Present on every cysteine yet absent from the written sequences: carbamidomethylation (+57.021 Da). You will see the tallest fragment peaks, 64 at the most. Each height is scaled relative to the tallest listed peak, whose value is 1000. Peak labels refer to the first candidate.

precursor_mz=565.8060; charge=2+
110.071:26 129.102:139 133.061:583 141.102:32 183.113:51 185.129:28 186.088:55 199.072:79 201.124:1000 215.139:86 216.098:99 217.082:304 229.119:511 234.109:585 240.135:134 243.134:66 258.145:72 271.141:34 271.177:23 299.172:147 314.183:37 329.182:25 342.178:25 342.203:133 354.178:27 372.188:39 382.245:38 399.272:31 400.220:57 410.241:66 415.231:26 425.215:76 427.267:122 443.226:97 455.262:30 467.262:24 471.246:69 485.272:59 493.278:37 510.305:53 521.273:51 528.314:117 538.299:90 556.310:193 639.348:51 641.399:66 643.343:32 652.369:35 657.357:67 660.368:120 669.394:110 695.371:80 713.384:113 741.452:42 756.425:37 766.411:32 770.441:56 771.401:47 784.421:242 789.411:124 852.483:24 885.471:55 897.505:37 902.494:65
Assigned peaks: 133.061 y1; 185.129 internal-AI; 186.088 internal-NA; 201.124 a2; 215.139 internal-IT; 216.098 y2-H2O; 217.082 y2-NH3; 229.119 b2; 234.109 y2; 240.135 internal-EK-H2O; 243.134 internal-IE; 258.145 internal-EK; 299.172 internal-NAI; 314.183 internal-KNA; 329.182 y3-H2O; 342.203 b3; 354.178 internal-EKN-H2O; 372.188 internal-EKN; 400.220 y4-H2O; 427.267 internal-KNAI; 443.226 internal-EKNA; 471.246 b4; 485.272 internal-IEKN; 643.343 y6-NH3; 660.368 y6; 695.371 b6-H2O; 713.384 b6; 756.425 a7; 766.411 b7-H2O; 771.401 y7-H2O; 784.421 b7; 789.411 y7; 885.471 y8-NH3; 897.505 b8; 902.494 y8
Interpretation: DLIEKNAITN (high)
Mods: none | Molecular formula: C48H83N13O18 | Precursor mass error: -0.4 ppm | Share of listed intensity explained: 76% | Cleavages seen: 7 of 9 | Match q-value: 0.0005 | From protein: Acetyl-CoA hydrolase (acer-1, Q18599) | Position in protein: 280-289 | Taxon: Caenorhabditis elegans

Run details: Organism: Caenorhabditis elegans. Cleavage enzyme: chymotrypsin.